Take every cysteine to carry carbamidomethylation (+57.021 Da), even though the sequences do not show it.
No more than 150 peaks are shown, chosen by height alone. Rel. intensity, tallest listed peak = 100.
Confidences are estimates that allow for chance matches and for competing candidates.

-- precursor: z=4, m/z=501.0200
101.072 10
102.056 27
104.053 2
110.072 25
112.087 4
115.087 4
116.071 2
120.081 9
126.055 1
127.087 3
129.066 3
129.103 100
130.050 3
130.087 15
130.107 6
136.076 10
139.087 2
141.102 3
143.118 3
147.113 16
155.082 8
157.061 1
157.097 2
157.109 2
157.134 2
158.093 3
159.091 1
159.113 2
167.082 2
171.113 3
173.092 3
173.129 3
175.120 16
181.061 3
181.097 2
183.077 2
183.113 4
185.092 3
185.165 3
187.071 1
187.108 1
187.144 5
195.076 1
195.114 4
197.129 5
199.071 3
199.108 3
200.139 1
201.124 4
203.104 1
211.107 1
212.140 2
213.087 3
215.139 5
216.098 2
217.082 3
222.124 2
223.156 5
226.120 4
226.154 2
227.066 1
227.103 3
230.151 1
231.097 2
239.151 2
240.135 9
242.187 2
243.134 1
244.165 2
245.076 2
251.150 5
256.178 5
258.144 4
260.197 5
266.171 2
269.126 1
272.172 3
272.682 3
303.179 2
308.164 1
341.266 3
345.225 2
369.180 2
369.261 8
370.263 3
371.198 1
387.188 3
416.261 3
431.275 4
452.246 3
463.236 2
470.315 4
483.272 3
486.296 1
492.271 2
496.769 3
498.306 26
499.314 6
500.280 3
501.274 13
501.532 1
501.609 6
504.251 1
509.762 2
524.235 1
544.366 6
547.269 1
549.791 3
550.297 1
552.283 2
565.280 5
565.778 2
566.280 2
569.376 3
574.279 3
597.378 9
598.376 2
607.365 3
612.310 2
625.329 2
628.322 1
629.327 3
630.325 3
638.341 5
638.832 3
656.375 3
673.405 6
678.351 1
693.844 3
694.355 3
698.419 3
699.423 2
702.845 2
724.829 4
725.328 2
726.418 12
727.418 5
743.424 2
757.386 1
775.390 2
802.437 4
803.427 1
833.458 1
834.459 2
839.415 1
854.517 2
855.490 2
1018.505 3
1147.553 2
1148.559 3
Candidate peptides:
- RVLEVEKEDTEELRQK 99%
PTMs: none
Calculated mass: 2000.0538 Da
Mass error: -1.5 ppm
Intensity explained: 51%
Bond coverage: 13 of 15
Protein: G patch domain-containing protein 8 (GPATCH8, Q9UKJ3)
Residues: 99-114
Residues whose order the peaks leave open: R1-V2, R14-Q15
Fragment annotation:
m/z 147.113: y1
m/z 431.275: y3
m/z 544.366: y4
m/z 272.682: y4++
m/z 673.405: y5
m/z 802.437: y6
m/z 452.246: y7++
m/z 1018.505: y8
m/z 509.762: y8++
m/z 1147.553: y9
m/z 574.279: y9++
m/z 638.341: y10++
m/z 702.845: y11++
m/z 256.178: b2
m/z 369.261: b3
m/z 498.306: b4
m/z 597.378: b5
m/z 726.418: b6
m/z 854.517: b7
m/z 492.271: b8++
m/z 549.791: b9++
m/z 129.103: y1-H2O
m/z 130.087: y1-NH3
m/z 258.144: y2-NH3
m/z 656.375: y5-NH3
m/z 565.280: y9-H2O++
m/z 629.327: y10-H2O++
m/z 693.844: y11-H2O++
m/z 239.151: b2-NH3
m/z 483.272: b8-H2O++
m/z 341.266: a3
m/z 569.376: a5
m/z 698.419: a6
m/z 496.769: parent-NH3++++
m/z 369.180: int(EKE-H2O)
m/z 387.188: int(EKE)
m/z 101.072: imm Q
m/z 102.056: imm E
m/z 112.087: imm R-NH3
m/z 130.107: y1-H2O M+1
m/z 370.263: b3 M+1
m/z 550.297: b9++ M+1
m/z 565.778: y9-H2O++ M+1
m/z 566.280: y9-H2O++ M+2
m/z 699.423: a6 M+1
m/z 727.418: b6 M+1
m/z 1148.559: y9 M+1

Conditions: Material from Homo sapiens was analysed. Sample details: material: peripheral blood mononuclear cells; treatment: inflammatory stimulation plus dexamethasone; extract: nuclear proteins; method: Q Exactive LC-MS/MS. Enzymatic digestion was performed using trypsin. The technique used to fragment the peptides was HCD.